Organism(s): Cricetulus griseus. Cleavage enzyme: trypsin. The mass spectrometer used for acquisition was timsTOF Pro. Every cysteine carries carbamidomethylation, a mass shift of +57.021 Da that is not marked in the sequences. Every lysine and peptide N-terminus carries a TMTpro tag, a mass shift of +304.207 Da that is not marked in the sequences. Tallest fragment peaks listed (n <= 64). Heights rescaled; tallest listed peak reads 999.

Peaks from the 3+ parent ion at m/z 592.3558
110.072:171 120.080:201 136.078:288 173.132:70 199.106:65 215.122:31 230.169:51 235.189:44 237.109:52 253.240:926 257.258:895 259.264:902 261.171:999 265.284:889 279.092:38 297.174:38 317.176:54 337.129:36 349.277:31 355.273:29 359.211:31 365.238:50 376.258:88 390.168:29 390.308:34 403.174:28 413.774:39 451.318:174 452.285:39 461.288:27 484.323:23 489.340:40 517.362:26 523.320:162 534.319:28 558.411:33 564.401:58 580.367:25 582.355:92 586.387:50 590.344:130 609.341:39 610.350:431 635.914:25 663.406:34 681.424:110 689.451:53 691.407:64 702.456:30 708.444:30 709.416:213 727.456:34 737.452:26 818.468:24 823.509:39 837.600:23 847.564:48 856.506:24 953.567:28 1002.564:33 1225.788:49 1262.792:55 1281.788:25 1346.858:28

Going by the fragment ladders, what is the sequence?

The precursor ion (m/z 592.3558, charge 3+) has a neutral mass of 1774.046 Da.

y series, read from the C-terminus, beginning at water plus a proton (19.018):
y1 451.318: +432.300 = K(+304.21)
y2 564.401: +113.083 = L/I
y3 727.456: +163.055 = Y
y4 856.506: +129.050 = E
y5 953.567: +97.061 = P
Remaining mass between the last y ion and MH+: 821.49 = a stretch of undetermined residues

Take a proton (1.007) as the start and read the b series from the N-terminus:
b1 452.285: +451.278 = F with the terminal +304.21
b2 523.320: +71.035 = A
b3 610.350: +87.030 = S
b4 709.416: +99.066 = V

From b 709.416, y 953.567 and the neutral mass: 113.08 = L/I

The peptide assignment is FASVLPEYLK, for which the calculated mass is 1774.053 Da. The ladders do not distinguish L from I.

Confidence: very strong
Peaks accounted for: 120.080 -> Imm-F, 136.078 -> Imm-Y, 451.318 -> y1, 452.285 -> b1, 523.320 -> b2, 564.401 -> y2, 582.355 -> a3, 610.350 -> b3, 681.424 -> a4, 691.407 -> b4-H2O, 709.416 -> b4, 727.456 -> y3, 856.506 -> y4, 953.567 -> y5